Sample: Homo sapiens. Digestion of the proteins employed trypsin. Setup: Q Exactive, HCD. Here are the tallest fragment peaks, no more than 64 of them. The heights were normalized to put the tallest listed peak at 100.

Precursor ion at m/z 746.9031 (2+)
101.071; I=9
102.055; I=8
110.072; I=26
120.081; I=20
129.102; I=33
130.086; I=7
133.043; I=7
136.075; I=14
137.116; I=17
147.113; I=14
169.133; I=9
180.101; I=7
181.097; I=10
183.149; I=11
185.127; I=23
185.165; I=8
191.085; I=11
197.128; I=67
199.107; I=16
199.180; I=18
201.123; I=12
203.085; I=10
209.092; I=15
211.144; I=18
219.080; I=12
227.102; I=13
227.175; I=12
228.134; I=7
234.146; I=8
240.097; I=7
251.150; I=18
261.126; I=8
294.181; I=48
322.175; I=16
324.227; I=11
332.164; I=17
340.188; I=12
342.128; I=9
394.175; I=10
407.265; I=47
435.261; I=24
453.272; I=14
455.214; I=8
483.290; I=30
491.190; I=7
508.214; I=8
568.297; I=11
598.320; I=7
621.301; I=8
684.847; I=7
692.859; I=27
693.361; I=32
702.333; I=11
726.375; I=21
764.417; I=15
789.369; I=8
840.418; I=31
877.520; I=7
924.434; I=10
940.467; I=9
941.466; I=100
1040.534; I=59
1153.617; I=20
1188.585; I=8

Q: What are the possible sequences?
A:
1) EPLLVTNGADNALR[Label:13C(6)15N(4)] (0.99)

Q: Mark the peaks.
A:
185.127	y1+
483.290	y4+
598.320	y5+
726.375	y7+
840.418	y8+
941.466	y9+
1040.534	y10+
1153.617	y11+
227.102	b2+
340.188	b3+
453.272	b4+
924.434	y9-NH3+
209.092	b2-H2O+
322.175	b3-H2O+
435.261	b4-H2O+
102.055	a1+
199.107	a2+
324.227	int(PLL)